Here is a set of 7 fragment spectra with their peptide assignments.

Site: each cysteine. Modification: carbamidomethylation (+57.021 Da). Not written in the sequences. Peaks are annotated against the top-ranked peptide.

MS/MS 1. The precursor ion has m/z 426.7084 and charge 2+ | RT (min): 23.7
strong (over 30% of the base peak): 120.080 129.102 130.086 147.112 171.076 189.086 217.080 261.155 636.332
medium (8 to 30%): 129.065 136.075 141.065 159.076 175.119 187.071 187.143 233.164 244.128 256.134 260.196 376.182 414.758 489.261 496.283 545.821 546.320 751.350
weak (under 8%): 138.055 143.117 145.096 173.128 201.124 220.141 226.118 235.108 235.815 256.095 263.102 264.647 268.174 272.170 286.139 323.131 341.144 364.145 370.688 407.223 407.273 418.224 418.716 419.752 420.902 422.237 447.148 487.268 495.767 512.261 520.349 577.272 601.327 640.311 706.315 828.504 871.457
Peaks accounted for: 120.080 Imm-F, 129.102 y1-H2O, 130.086 y1-NH3, 147.112 y1, 189.086 a2, 217.080 b2, 235.108 DF-CO internal, 244.128 y2-NH3, 261.155 y2, 263.102 DF internal, 364.145 b3, 376.182 y3, 489.261 y4, 636.332 y5, 706.315 b6, 751.350 y6
Call: TDFLDNK (confidence 0.99)
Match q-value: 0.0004 | From protein: Peptidyl-prolyl cis-trans isomerase 11 (cyn-11, P52018) | Order taken from the database: none

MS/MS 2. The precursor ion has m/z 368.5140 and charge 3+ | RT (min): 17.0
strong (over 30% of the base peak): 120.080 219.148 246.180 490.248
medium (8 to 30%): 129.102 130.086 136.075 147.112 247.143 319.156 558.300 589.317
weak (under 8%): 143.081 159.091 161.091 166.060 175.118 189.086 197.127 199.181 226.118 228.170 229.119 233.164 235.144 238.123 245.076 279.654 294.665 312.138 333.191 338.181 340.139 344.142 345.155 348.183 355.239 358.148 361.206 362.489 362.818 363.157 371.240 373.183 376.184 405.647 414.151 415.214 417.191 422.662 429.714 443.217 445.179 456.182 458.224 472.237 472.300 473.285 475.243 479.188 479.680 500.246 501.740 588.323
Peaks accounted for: 129.102 y1-H2O, 130.086 y1-NH3, 136.075 Imm-Y, 147.112 y1, 159.091 Imm-W, 161.091 a2, 189.086 b2, 279.654 y4++, 333.191 y2, 348.183 y5++, 429.714 y6++, 458.224 y7++, 501.740 y8++, 558.300 y4
Call: TSGYHPQWK (confidence 0.99)
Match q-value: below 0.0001 | From protein: Anaphase-promoting complex subunit 1 (apc-17, Q17883) | Order taken from the database: P6-Q7

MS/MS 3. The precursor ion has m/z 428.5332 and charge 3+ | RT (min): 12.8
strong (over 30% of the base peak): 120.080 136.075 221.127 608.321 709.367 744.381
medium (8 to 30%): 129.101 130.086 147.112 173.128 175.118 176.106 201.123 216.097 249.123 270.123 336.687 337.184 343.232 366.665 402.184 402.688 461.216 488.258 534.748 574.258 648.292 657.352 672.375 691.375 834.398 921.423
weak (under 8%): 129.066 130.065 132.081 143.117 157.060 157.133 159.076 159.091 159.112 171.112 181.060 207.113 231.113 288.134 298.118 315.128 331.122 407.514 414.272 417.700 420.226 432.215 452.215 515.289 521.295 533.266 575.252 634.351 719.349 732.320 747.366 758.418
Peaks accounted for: 120.080 Imm-F, 129.101 y1-H2O, 130.086 y1-NH3, 147.112 y1, 216.097 b2, 417.700 y7++, 452.215 y8-H2O++, 461.216 y8++, 533.266 y4, 534.748 y9++, 648.292 y5, 747.366 y6, 834.398 y7, 921.423 y8
Call: SQFSSVDDRDK (confidence 0.99)
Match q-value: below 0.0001 | From protein: Structural maintenance of chromosomes protein 3 (smc-3, B2FDA8) | Order taken from the database: S1-Q2, D8-D10

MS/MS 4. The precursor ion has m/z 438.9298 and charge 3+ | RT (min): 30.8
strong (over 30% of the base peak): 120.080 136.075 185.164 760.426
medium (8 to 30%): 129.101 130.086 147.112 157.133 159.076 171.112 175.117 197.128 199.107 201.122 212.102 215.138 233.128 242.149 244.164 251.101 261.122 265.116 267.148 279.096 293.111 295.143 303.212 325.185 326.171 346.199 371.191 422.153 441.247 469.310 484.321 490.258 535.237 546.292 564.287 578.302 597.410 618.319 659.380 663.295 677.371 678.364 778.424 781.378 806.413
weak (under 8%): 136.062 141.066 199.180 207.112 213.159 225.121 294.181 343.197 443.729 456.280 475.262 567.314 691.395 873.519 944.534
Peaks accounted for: 175.117 y1, 185.164 a2, 213.159 b2, 303.212 y2, 475.262 y4, 546.292 y5, 659.380 y6, 760.426 y7, 873.519 y8, 944.534 y9
Call: VLGTAITIAGDKR (confidence 0.99)
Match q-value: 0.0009 | From protein: ETS class transcription factor (ets-6, O01525) | Order taken from the database: V1-L2, G3-T4, G10-D11

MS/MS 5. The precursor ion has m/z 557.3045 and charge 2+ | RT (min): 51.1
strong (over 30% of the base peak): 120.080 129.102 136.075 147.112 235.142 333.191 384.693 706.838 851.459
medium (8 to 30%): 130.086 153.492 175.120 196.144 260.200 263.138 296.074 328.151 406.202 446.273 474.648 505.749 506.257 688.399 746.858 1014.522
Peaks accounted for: 129.102 y1-H2O, 130.086 y1-NH3, 136.075 Imm-Y, 147.112 y1, 235.142 a2, 263.138 b2, 333.191 y2, 446.273 y3, 688.399 y5, 851.459 y6, 1014.522 y7
Call: VYYELLWK (confidence 0.99)
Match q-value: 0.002 | From protein: BUB1 N-terminal domain-containing protein (san-1, O02053) | Order taken from the database: E4-L5

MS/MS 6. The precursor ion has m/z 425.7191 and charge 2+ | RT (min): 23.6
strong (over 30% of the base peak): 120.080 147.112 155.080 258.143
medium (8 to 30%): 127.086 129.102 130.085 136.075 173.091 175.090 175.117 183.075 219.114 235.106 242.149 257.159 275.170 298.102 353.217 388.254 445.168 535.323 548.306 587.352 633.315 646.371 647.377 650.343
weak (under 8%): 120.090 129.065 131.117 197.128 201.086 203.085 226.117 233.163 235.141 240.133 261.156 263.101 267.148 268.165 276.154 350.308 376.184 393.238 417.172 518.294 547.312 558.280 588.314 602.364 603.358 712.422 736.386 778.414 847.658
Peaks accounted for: 120.080 Imm-F, 129.102 y1-H2O, 130.085 y1-NH3, 147.112 y1, 173.091 a2, 183.075 b2-H2O, 201.086 b2, 233.163 FL-CO internal, 235.106 DF-CO internal, 242.149 LQ internal, 257.159 y2-H2O, 258.143 y2-NH3, 261.156 FL internal, 263.101 DF internal, 268.165 y4++, 275.170 y2, 298.102 b3-H2O, 376.184 DFL internal, 388.254 y3, 445.168 b4-H2O, 518.294 y4-NH3, 535.323 y4, 633.315 y5-NH3, 650.343 y5
Call: EADFLQK (confidence 0.98)
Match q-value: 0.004 | From protein: PIPK domain-containing protein (ppk-1, O01759) | Order taken from the database: E1-A2

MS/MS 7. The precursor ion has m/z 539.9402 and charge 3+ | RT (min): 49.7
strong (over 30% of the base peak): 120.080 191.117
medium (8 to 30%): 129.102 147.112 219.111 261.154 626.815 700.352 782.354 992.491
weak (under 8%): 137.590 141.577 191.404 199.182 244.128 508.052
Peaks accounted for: 120.080 Imm-F, 129.102 y1-H2O, 147.112 y1, 191.117 a2, 219.111 b2, 244.128 y2-NH3, 261.154 y2, 626.815 y10++, 700.352 y11++
Call: AFFSDRFEPIFNK (confidence 0.90)
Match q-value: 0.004 | From protein: ZZ-type domain-containing protein (gldi-4, Q17746) | Order taken from the database: A1-F2, S4-F11

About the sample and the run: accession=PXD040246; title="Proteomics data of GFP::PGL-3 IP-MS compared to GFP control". Sampled organism(s): Caenorhabditis elegans. Sample details: material: embryos; treatment: heat stress (26 °C); extract: GFP-Trap immunoprecipitation. enzyme=trypsin. Mass spectrometer Orbitrap Exploris 480, fragmentation HCD.